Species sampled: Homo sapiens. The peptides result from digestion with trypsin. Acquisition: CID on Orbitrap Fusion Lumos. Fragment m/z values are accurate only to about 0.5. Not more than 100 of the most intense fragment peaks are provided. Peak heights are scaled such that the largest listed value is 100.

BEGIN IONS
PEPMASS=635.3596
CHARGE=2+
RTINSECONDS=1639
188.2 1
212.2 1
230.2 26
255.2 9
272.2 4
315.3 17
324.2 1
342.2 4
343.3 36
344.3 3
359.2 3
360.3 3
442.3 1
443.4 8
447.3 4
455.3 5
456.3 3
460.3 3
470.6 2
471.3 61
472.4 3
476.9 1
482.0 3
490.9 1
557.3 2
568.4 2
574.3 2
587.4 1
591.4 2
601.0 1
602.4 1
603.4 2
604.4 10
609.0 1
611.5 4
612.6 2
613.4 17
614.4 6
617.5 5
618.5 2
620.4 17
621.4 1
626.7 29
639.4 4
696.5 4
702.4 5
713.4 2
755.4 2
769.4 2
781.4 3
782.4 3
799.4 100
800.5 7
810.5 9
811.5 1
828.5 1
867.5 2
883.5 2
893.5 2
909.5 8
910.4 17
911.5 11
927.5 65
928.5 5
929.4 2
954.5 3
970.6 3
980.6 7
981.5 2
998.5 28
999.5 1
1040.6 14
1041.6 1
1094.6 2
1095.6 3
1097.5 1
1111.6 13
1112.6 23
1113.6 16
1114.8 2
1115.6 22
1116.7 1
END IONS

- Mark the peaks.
  y2-NH3 = 255.2, y2 = 272.2, a1 = 315.3, y3-NH3 = 342.2, b1 = 343.3, y3 = 359.2, a2 = 443.4, y4 = 460.3, b2 = 471.3, b2 M+1 = 472.4, y5-NH3 = 557.3, a4 = 611.5, y6-H2O = 613.4, y6-H2O M+1 = 614.4, precursor-H2O^2 = 626.7, b4 = 639.4, b5 = 696.5, y7 = 702.4, y8-H2O = 781.4, y8 = 799.4, y8 M+1 = 800.5, b6 = 810.5, b6 M+1 = 811.5, a7 = 883.5, b7-H2O = 893.5, y9-H2O = 909.5, y9-NH3 = 910.4, y9 = 927.5, y9 M+1 = 928.5, a8 = 970.6, b8-H2O = 980.6, b8 = 998.5, b8 M+1 = 999.5, b9 = 1095.6

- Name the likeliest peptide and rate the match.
  (tmt)-IQPAGNTSPR
Chance of being right: 0.99
Alternatives: none

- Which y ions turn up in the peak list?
  y2, y3, y4, y7, y8 and y9.

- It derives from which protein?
  Casein kinase I isoform epsilon (CSNK1E, P49674), residues 356 to 365.

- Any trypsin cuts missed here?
  None present.